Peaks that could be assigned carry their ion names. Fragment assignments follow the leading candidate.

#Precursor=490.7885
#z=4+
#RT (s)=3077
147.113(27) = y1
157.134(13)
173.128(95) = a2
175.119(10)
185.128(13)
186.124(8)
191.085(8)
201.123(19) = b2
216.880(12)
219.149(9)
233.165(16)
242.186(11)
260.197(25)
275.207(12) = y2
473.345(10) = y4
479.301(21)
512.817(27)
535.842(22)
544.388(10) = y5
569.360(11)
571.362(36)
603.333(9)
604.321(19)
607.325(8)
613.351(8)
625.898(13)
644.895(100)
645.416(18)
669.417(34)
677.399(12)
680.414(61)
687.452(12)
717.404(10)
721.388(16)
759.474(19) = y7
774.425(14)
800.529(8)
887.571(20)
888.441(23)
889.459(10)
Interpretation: SINSRVFIGNLNTAVVKK [probable, 90%]
Mods: none
Formula: C87H150N26O25
Calculated mass: 1959.1265 Da
Precursor error: -0.8 ppm
Explained intensity: 23%
Bond coverage: 6 of 17
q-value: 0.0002
Protein match: RNA-binding protein Raly (Raly, Q64012)
Residues: 18-35
Protein's organism: Mus musculus
Precursor neutral mass: 1959.125 Da

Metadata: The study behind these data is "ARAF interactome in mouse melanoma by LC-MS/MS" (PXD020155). The sample derives from Mus musculus. Experimental condition: strain: NRAS-mutated mouse melanoma cells; material: cultured melanoma cells; medium: HAM F-12 with 10% fetal bovine serum; extract: anti-ARAF immunoprecipitation, on-bead tryptic digest. Cleaved with trypsin. Note that the data were acquired on Q Exactive HF-X with HCD fragmentation.